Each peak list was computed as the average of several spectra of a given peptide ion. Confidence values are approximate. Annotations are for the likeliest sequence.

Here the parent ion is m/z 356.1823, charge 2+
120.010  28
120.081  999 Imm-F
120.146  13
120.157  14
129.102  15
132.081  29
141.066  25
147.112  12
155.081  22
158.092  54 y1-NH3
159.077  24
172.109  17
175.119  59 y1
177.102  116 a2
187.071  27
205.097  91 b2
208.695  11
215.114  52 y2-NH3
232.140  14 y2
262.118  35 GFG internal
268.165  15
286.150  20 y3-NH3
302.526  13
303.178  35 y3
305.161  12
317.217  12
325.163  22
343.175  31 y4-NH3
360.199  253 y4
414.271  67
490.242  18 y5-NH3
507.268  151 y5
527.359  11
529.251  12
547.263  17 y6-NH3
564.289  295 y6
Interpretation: FGFGAGR - 99%
Formula: C33H46N10O8
Monoisotopic mass: 710.3500 Da
Intensity explained: 85%
Bonds covered: 6 of 6
Taxon: Escherichia coli

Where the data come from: Source organism: Escherichia coli. Ion dissociation was performed by HCD.